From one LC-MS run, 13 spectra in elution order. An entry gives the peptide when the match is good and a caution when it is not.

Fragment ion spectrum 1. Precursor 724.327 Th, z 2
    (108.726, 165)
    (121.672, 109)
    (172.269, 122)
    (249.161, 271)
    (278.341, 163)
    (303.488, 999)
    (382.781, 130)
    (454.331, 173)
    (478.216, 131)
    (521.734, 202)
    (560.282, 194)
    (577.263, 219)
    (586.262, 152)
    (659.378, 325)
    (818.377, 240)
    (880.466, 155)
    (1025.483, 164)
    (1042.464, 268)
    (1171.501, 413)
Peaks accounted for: y5 = 560.282, y7 +EE = 818.377, y8++ +H = 478.216, y9 +S = 1042.464, y9++ = 521.734, y10 +E = 1171.501, y10++ = 586.262, a2 = 249.161
Proposed peptides: {"YIESHEEEAQGR": "fairly confident"}
Mods: none | Matched intensity: 41%

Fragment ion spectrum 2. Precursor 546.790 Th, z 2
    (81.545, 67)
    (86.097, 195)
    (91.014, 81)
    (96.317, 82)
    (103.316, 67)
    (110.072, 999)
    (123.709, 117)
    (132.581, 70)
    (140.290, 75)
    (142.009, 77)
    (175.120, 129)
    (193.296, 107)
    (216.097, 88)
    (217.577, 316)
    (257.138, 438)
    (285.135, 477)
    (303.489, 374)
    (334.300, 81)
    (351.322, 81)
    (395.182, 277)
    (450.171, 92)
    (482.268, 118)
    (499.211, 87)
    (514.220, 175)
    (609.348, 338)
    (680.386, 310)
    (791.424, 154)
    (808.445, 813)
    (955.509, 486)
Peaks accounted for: y1 +R = 175.120, y5 = 609.348, y6 +A = 680.386, y7 +Q = 808.445, y8 +F = 955.509, b2 +HF = 285.135, y7-NH3 = 791.424, b3-H2O = 395.182, a2 = 257.138, L/I immonium = 86.097, H immonium = 110.072
Proposed peptides: {"HFQAPSHIR": "confident"}
Mods: none | Matched intensity: 68%

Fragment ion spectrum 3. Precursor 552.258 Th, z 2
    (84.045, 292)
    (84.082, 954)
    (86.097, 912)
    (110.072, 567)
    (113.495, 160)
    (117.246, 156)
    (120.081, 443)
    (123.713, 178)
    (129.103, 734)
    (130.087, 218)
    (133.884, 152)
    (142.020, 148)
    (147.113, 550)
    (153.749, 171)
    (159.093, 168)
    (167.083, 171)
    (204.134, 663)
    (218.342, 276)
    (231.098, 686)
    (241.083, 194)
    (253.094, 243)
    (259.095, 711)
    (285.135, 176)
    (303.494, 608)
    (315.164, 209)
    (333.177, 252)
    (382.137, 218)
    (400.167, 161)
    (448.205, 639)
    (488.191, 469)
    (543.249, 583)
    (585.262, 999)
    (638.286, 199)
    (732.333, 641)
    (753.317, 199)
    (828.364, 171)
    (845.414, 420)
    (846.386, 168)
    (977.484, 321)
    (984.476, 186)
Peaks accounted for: y1 +K = 147.113, y2 +G = 204.134, y3 +E = 333.177, y4 +D = 448.205, y5 +H = 585.262, y6 +F = 732.333, y7 +L = 845.414, b2 +EE = 259.095, y1-H2O = 129.103, y1-NH3 = 130.087, y3-H2O = 315.164, b2-H2O = 241.083, b6-H2O = 753.317, a2 = 231.098, prec-H2O++ = 543.249, int. HD = 253.094, int. FH = 285.135, int. HDE = 382.137, E-H2O immonium = 84.045, K-NH3 immonium = 84.082, L/I immonium = 86.097, H immonium = 110.072, F immonium = 120.081
Proposed peptides: {"EELFHDEGK": "fairly confident"}
Mods: none | Matched intensity: 75%

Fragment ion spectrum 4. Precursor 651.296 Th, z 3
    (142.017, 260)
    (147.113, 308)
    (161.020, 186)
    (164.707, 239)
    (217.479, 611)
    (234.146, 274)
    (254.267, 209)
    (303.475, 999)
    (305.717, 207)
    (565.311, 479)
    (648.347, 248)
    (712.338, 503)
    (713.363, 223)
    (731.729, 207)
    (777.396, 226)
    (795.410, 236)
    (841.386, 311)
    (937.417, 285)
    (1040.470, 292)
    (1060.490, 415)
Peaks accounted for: y1 +K = 147.113, y2 +S = 234.146, y6 = 712.338, y7 +E = 841.386, b5 = 565.311, b10 = 1040.470
Proposed peptides: {"LVNHTSASDDAEAM(+15.99)M(+15.99)ISK": "fairly confident"}
Mods: oxidation on M14 and oxidation on M15 | Matched intensity: 32%

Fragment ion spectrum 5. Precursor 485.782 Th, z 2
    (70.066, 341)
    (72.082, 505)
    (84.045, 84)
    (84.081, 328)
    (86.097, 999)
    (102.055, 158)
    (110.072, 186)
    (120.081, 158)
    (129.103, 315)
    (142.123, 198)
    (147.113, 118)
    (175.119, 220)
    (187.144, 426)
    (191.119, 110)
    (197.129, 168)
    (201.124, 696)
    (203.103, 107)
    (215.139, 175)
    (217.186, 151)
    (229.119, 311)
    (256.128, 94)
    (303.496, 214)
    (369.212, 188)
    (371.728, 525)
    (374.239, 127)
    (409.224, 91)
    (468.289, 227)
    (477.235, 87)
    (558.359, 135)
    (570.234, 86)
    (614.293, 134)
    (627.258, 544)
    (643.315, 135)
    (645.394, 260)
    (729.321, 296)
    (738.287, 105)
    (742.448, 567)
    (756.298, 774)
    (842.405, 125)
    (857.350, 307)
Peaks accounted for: y1 +K = 147.113, y3 +VQ = 374.239, y5 +AL = 558.359, y6 +S = 645.394, y7 +P = 742.448, y7++ = 371.728, b2 +VE = 229.119, y1-H2O = 129.103, a2 = 201.124, int. PSA = 256.128, int. PSAL = 369.212, P immonium = 70.066, V immonium = 72.082, E-H2O immonium = 84.045, K-NH3 immonium = 84.081, L/I immonium = 86.097, E immonium = 102.055
Proposed peptides: {"VEPSALVQK": "confident"}
Mods: none | Matched intensity: 53%

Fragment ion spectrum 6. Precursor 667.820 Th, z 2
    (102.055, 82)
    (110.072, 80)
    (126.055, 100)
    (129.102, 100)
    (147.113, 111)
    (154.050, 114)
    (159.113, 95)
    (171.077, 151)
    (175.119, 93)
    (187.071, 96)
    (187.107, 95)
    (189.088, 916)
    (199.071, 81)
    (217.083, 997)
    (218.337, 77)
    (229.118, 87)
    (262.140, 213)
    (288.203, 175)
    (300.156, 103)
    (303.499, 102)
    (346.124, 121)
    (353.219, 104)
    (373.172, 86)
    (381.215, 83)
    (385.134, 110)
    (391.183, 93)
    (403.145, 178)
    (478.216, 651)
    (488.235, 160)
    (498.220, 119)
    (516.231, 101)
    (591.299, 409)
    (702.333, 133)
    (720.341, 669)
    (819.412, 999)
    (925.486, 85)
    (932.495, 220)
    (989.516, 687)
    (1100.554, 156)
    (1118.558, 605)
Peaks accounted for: y1 +K = 147.113, y2 +D = 262.140, y3 +E = 391.183, y4 +S = 478.216, y5 +I = 591.299, y6 +E = 720.341, y7 +V = 819.412, y8 +L = 932.495, y9 +G = 989.516, y10 +E = 1118.558, b2 +SE = 217.083, b3 +E = 346.124, b4 +G = 403.145, b5 +L = 516.231, y1-H2O = 129.102, y3-H2O = 373.172, y6-H2O = 702.333, y10-H2O = 1100.554, b2-H2O = 199.071, b4-H2O = 385.134, b5-H2O = 498.220, a2 = 189.088, a5 = 488.235, int. EG = 187.071, int. VE = 229.118, int. EGL = 300.156, E immonium = 102.055
Proposed peptides: {"SEEGLVEISEDK": "confident"}
Mods: none | Matched intensity: 86%

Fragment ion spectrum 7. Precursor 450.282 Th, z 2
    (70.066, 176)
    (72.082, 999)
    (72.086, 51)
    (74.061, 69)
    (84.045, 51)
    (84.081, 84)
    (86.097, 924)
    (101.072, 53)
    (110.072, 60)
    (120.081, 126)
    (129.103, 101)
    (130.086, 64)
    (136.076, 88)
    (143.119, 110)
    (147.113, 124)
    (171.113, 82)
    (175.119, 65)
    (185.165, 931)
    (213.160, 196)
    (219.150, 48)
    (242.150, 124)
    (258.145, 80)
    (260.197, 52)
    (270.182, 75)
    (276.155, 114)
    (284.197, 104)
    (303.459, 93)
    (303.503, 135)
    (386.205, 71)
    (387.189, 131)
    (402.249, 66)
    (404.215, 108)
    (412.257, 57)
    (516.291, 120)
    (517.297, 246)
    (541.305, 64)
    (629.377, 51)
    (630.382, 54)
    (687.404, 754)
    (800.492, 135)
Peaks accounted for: y1 +K = 147.113, y2 +E = 276.155, y3 +Q = 404.215, y4 +L = 517.297, y5 +I = 630.382, y6 +G = 687.404, y7 +L = 800.492, b2 +VL = 213.160, b3 +G = 270.182, y1-H2O = 129.103, y1-NH3 = 130.086, y2-H2O = 258.145, y3-H2O = 386.205, y3-NH3 = 387.189, a2 = 185.165, int. LG-CO = 143.119, int. LG = 171.113, int. LQ = 242.150, int. LGI = 284.197, int. GILQ = 412.257, V immonium = 72.082, E-H2O immonium = 84.045, K-NH3 immonium = 84.081, L/I immonium = 86.097, Q immonium = 101.072
Proposed peptides: {"VLGILQEK": "confident"}
Mods: none | Matched intensity: 82%

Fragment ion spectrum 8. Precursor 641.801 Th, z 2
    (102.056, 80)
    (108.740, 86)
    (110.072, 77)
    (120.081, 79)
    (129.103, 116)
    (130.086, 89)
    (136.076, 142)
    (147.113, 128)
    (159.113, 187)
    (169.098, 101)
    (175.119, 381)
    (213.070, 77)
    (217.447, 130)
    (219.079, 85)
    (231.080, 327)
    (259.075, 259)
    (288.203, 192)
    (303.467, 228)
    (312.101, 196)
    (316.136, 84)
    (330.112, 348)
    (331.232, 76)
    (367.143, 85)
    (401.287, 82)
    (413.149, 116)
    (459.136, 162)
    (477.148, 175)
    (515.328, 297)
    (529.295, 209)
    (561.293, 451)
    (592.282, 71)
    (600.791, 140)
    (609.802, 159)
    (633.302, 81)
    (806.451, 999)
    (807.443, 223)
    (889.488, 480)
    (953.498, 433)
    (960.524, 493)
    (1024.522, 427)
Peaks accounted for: y1 +R = 175.119, y2 +I = 288.203, y3 +I = 401.287, y4 +N = 515.328, y6 +YQ = 806.451, y8 +AM[+15.9949] = 1024.522, y9++ +P = 561.293, b2 +C[+58.0055]P = 259.075, b3 +A = 330.112, b4 +M[+15.9949] = 477.148, y7-CH4SO = 889.488, y8-CH4SO = 960.524, y9-CH4SO++ = 529.295, b3-H2O = 312.101, b4-CH4SO = 413.149, b4-H2O = 459.136, a2 = 231.080, prec-CH4SO++ = 609.802, int. PA = 169.098, int. AM[+15.9949] = 219.079, Y immonium = 136.076
Proposed peptides: {"C[+58.0055]PAM[+15.9949]YQNIIR": "fairly confident"}

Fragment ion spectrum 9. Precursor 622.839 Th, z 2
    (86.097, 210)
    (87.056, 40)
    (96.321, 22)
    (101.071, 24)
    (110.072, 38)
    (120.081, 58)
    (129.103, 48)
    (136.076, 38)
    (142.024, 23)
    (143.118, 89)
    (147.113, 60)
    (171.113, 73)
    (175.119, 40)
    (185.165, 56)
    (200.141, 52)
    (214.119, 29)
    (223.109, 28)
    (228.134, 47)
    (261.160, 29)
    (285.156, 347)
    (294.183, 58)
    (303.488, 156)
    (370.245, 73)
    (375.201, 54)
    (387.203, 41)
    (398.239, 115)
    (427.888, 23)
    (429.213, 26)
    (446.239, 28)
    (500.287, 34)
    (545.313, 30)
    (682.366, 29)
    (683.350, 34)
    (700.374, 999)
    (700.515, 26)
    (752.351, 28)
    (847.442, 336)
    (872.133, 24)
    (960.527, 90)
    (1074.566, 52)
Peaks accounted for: y1 +R = 175.119, y7 = 700.374, y8 +F = 847.442, y9 +L = 960.527, y10 +N = 1074.566, b2 +AV = 171.113, b3 +N = 285.156, b4 +L = 398.239, b5 +F = 545.313, y7-H2O = 682.366, y7-NH3 = 683.350, a2 = 143.118, a4 = 370.245, int. NL-CO = 200.141, int. VN = 214.119, int. NL = 228.134, int. LF = 261.160, int. NLF = 375.201, L/I immonium = 86.097, N immonium = 87.056, Q immonium = 101.071, F immonium = 120.081
Proposed peptides: {"AVNLFPAGTAQR": "fairly confident"}
Mods: none | Matched intensity: 79%

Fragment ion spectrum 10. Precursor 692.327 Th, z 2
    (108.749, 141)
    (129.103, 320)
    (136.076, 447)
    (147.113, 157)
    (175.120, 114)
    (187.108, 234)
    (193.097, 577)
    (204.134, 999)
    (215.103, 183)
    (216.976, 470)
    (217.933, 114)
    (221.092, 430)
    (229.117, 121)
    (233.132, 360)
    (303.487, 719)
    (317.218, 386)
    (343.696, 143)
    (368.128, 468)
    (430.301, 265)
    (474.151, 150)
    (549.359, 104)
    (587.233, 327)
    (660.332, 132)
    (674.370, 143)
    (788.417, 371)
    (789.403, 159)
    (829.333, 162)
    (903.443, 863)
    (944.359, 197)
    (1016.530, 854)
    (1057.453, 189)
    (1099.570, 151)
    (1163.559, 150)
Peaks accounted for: y1 +K = 147.113, y2 +G = 204.134, y3 +I = 317.218, y4 +L = 430.301, y6 +ED = 674.370, y7 +N = 788.417, y8 +D = 903.443, y9 +L = 1016.530, y10 +M(+15.99) = 1163.559, b2 +GY = 221.092, b3 +M(+15.99) = 368.128, y1-H2O = 129.103, y2-NH3 = 187.108, a2 = 193.097, prec-CH4SO++ = 660.332, int. LD = 229.117, Y immonium = 136.076
Proposed peptides: {"GYM(+15.99)LDNEDLIGK": "confident"}
Mods: oxidation on M3 | Matched intensity: 65%

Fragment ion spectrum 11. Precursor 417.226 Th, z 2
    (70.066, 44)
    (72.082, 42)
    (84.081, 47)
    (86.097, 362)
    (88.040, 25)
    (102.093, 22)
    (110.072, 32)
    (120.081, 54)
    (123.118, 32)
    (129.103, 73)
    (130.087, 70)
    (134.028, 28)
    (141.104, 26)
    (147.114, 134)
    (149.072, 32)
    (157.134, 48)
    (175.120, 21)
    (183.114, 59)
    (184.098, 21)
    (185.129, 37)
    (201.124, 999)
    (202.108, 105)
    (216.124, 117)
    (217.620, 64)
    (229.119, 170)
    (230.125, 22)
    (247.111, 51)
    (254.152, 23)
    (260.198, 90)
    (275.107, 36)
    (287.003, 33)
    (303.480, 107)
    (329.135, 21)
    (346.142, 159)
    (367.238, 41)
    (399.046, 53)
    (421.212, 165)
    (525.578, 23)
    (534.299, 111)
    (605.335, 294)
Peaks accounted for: y1 +K = 147.114, y2 +I = 260.198, y3 +C[+58.0055] = 421.212, y4 +I = 534.299, y5 +A = 605.335, b2 +DL = 229.119, y1-H2O = 129.103, y1-NH3 = 130.087, a1 = 88.040, a2 = 201.124, int. LA-CO = 157.134, int. LA = 185.129, int. IC[+58.0055]-CO = 247.111, int. IC[+58.0055] = 275.107, int. AIC[+58.0055] = 346.142, K-NH3 immonium = 84.081, L/I immonium = 86.097
Proposed peptides: {"DLAIC[+58.0055]IK": "fairly confident"}

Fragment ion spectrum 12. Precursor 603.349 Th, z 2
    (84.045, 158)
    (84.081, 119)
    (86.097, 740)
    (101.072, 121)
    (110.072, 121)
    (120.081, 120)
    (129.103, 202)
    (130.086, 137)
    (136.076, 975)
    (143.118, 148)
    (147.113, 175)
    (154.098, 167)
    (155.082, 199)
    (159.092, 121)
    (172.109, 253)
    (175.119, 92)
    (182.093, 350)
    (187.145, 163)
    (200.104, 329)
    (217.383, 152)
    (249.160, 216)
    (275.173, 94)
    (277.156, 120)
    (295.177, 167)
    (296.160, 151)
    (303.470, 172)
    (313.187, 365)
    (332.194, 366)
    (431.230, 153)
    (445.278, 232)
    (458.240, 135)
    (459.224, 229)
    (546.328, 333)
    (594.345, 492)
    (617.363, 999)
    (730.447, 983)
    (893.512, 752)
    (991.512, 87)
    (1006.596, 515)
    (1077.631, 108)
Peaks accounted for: y1 +K = 147.113, y3 +GA = 275.173, y4 +G = 332.194, y5 +L = 445.278, y6 +T = 546.328, y7 +A = 617.363, y8 +L = 730.447, y9 +Y = 893.512, y10 +L = 1006.596, y11 +A = 1077.631, b2 +QA = 200.104, b3 +L = 313.187, y1-H2O = 129.103, y1-NH3 = 130.086, b2-H2O = 182.093, b3-H2O = 295.177, b3-NH3 = 296.160, b4-H2O = 458.240, b4-NH3 = 459.224, a1 = 101.072, a2 = 172.109, prec-H2O++ = 594.345, int. LY-CO = 249.160, int. LY = 277.156, Q-NH3 immonium = 84.045, K-NH3 immonium = 84.081, L/I immonium = 86.097, Y immonium = 136.076
Proposed peptides: {"QALYLATLGGAK": "confident"}
Mods: none | Matched intensity: 85%

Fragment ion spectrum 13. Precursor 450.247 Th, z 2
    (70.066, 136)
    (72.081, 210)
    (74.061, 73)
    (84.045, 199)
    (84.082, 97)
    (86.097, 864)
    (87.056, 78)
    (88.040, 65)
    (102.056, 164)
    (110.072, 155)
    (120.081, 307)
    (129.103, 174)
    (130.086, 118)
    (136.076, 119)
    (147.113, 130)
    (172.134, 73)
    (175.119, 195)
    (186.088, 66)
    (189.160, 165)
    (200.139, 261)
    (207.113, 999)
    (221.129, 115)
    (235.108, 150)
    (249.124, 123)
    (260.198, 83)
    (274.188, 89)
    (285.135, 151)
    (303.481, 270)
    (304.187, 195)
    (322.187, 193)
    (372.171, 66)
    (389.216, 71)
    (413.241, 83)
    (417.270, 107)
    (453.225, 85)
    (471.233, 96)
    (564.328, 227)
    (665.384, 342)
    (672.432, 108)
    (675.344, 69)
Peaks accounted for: y1 +K = 147.113, y2 +L = 260.198, y5 +IEY = 665.384, b2 +SF = 235.108, y1-H2O = 129.103, y1-NH3 = 130.086, a2 = 207.113, E-H2O immonium = 84.045, K-NH3 immonium = 84.082, L/I immonium = 86.097, E immonium = 102.056, F immonium = 120.081, Y immonium = 136.076
Proposed peptides: {"SFIEYLK": "leaning"}

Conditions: The material is from Drosophila melanogaster. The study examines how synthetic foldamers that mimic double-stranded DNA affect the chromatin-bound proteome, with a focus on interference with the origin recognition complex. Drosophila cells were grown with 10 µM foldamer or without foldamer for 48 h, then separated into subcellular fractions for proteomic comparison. The proteins had been digested by trypsin. Spectra from Q Exactive HF, fragmentation method HCD.